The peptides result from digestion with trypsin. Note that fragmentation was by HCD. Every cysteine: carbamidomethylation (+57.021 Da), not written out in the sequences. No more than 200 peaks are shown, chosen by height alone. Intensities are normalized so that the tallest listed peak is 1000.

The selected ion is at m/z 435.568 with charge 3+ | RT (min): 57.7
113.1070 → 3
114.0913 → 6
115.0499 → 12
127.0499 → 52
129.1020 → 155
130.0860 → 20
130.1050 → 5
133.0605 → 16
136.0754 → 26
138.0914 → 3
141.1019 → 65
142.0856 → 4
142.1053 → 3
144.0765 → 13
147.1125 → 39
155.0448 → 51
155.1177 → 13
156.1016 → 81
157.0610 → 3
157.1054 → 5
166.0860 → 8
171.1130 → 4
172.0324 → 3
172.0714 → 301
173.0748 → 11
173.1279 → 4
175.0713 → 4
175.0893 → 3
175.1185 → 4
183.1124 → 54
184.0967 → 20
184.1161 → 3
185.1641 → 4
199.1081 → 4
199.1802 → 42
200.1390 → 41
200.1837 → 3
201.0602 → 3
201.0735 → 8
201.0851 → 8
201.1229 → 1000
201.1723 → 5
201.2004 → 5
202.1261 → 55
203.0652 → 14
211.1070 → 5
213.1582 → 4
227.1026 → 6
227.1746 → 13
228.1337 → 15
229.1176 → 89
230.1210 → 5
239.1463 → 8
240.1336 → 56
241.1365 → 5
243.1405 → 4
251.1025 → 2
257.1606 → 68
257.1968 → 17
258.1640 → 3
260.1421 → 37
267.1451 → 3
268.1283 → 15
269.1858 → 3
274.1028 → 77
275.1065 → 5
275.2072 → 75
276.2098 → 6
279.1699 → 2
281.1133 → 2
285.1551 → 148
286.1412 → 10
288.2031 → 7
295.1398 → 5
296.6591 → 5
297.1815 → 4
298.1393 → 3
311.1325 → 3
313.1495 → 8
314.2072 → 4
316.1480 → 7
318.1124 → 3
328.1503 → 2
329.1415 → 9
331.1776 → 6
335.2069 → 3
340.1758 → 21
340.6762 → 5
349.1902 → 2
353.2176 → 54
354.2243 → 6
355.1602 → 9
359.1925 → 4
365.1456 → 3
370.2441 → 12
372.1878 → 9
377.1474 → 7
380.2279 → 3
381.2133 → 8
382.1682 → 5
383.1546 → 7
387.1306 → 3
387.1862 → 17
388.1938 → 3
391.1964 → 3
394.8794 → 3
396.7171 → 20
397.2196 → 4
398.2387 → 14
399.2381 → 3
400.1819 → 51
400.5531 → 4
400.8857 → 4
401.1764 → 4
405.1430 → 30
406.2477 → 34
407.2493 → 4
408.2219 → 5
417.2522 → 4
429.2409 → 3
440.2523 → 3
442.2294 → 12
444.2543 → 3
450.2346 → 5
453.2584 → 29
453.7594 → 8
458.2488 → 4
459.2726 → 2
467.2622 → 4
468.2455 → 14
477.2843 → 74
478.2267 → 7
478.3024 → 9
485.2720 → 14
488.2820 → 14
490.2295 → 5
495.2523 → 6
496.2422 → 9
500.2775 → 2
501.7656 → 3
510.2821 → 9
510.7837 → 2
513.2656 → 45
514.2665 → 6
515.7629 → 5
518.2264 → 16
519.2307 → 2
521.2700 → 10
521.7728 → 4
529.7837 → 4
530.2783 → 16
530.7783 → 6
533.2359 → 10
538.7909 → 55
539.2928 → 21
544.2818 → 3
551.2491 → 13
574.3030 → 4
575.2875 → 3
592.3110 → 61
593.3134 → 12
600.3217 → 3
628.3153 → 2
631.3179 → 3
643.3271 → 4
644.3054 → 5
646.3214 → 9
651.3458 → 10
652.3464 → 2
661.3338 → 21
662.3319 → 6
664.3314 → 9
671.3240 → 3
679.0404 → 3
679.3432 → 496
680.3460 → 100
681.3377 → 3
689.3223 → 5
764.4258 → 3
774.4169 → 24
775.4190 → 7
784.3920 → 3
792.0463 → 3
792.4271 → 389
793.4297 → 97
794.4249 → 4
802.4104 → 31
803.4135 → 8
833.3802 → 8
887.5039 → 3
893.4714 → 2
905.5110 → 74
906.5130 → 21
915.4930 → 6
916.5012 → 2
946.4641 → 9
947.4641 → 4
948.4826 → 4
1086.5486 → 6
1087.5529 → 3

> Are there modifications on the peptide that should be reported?
No modifications to list.

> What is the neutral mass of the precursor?
1303.682 Da. Working: subtract the proton mass 1.00728 from the m/z, then multiply by 3.

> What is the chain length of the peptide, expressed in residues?
A total of 12 residues.

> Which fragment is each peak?
201.1229  a2
679.3432  y6
792.4271  y7
172.0714  int GN
129.1020  y1-H2O
285.1551  int IGN
680.3460  y6 iso1
793.4297  y7 iso1
229.1176  b2
274.1028  int SDA
275.2072  y2
905.5110  y8
477.2843  y4
592.3110  y5
538.7909  y10^2
202.1261  a2 iso1
400.1819  b4
513.2656  b5
199.1802  int II-CO
200.1390  int NI-CO
147.1125  y1
260.1421  int MK
406.2477  y3
405.1430  int SDAM
453.2584  y8^2
774.4169  y7-H2O
539.2928  y10^2 iso1
906.5130  y8 iso1
661.3338  y6-H2O
340.1758  y6^2
130.0860  y1-NH3
396.7171  y7^2
387.1862  int ISDA
257.1968  y2-H2O
530.2783  y10-NH3^2
268.1283  b3-H2O
228.1337  int NI
398.2387  int IGNI
485.2720  a5
203.0652  int SD
144.0765  int GN-CO
227.1746  int II
593.3134  y5 iso1
173.0748  int GN iso1
286.1412  b3
496.2422  b5-NH3
372.1878  a4
510.2821  y9^2
239.1463  y4^2
453.7594  y8^2 iso1
316.1480  int ISD
383.1546  b4-NH3
775.4190  y7-H2O iso1
514.2665  b5 iso1
530.7783  y10-NH3^2 iso1
276.2098  y2 iso1
662.3319  y6-H2O iso1
331.1776  int AMK
495.2523  b5-H2O
275.1065  int SDA iso1
230.1210  b2 iso1
130.1050  y1-H2O iso1
382.1682  b4-H2O
296.6591  y5^2
340.6762  y6^2 iso1
211.1070  b2-H2O
574.3030  y5-H2O
175.0713  int SD-CO
171.1130  int IG
407.2493  y3 iso1
529.7837  y10-H2O^2
397.2196  y7^2 iso1
887.5039  y8-H2O
200.1837  int II-CO iso1
318.1124  int DAM
501.7656  y9-NH3^2
298.1393  int ISD-H2O
399.2381  int IGNI iso1
575.2875  y5-NH3
444.2543  y8-H2O^2
510.7837  y9^2 iso1
459.2726  y4-H2O

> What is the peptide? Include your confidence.
DIGNIISDAMKK, secure
Apparently also in the isolation window: VLTPELYAELR (3+), giving y1 175.1185, b2 213.1582, y2 288.2031, b3 314.2072, y4 488.2820, y5 651.3458, y6 764.4258, y7 893.4714